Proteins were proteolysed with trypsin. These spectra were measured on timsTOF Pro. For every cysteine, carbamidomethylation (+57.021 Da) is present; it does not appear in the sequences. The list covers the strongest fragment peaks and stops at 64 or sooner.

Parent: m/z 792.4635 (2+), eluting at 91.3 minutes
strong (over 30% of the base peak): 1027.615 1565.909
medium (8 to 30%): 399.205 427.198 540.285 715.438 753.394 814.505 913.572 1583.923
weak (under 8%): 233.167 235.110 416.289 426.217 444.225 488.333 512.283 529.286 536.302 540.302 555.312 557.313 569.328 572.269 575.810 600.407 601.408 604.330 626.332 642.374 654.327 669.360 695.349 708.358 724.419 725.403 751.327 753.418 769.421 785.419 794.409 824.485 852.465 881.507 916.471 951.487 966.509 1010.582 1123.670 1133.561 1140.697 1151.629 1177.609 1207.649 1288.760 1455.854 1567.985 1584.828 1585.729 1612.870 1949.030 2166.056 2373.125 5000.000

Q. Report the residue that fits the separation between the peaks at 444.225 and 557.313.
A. The peaks are 113.088 apart, matching leucine or isoleucine (L/I) with residue mass 113.084.

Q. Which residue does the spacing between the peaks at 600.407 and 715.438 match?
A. A residue mass of 115.027, that of aspartate (D), matches the observed gap of 115.031.

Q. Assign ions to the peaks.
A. y4 at 416.289 | b4-H2O at 426.217 | b4-NH3 at 427.198 | b4 at 444.225 | b5-NH3 at 540.285 | b5 at 557.313 | y6 at 600.407 | b6-NH3 at 654.327 | y7 at 715.438 | b7-NH3 at 753.394 | y8 at 814.505 | b8-NH3 at 852.465 | y9 at 913.572 | b9-H2O at 966.509 | y10-NH3 at 1010.582 | y10 at 1027.615 | y11-NH3 at 1123.670 | y11 at 1140.697 | b11-NH3 at 1151.629 | b12-H2O at 1207.649 | y14 at 1455.854 | precursor at 1583.923

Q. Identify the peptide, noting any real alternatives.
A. QPAFLNVVDIAGLVK - 0.99

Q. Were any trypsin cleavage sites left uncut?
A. No missed sites.

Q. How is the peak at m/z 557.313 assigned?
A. The peak at m/z 557.313 is assigned to b5, which represents the first 5 residues (QPAFL), charge 1+.